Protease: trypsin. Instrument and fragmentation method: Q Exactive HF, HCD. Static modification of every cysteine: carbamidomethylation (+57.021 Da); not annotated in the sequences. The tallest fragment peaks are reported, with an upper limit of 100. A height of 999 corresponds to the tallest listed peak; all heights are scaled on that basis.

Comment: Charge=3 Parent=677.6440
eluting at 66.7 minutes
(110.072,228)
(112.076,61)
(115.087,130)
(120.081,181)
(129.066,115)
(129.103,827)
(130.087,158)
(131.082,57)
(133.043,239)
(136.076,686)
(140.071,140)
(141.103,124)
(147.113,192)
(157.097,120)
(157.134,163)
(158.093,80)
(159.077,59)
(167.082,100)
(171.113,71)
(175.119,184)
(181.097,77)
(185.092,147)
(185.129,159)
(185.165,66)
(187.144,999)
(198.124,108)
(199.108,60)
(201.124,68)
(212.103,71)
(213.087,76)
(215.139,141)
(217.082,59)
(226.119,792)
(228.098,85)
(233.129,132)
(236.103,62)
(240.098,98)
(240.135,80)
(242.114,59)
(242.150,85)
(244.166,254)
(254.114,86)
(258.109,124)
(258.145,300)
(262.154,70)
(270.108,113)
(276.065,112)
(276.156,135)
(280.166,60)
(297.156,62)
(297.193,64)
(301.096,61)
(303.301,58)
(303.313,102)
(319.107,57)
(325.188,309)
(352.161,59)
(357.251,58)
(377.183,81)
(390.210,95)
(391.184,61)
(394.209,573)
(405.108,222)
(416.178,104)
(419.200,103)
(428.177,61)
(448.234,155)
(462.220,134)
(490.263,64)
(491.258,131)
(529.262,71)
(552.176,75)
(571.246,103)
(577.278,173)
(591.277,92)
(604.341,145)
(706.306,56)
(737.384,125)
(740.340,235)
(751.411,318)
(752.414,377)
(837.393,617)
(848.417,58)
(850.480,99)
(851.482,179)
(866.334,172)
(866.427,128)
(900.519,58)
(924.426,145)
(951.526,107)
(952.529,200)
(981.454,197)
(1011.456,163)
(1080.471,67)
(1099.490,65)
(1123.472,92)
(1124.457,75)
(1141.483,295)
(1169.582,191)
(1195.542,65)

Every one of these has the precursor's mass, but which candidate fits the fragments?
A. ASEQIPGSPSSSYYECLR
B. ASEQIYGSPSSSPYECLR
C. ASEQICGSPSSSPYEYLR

It is B, ASEQIYGSPSSSPYECLR. Matched b and y ions by option: 7 for A, 12 for B and 4 for C.

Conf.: 99%
Explained peaks: {"a2": 131.082, "immonium C(cam)": 133.043, "immonium Y": 136.076, "y1-NH3": 158.093, "b2": 159.077, "y1": 175.119, "b3-H2O": 270.108, "b4": 416.178, "y6^2+": 419.200, "y3": 448.234, "b5": 529.262, "y4": 577.278, "y5": 740.340, "y6": 837.393, "y7": 924.426, "y8": 1011.456, "y9-H2O": 1080.471, "y10": 1195.542}
Likely interfering peptide: LAGCTVFITGASR, 2+, precursor 676.86. Ions: b2 185.129, b3 242.150, y4 390.210, y5 491.258, y6 604.341, y7 751.411, y8 850.480, y9 951.526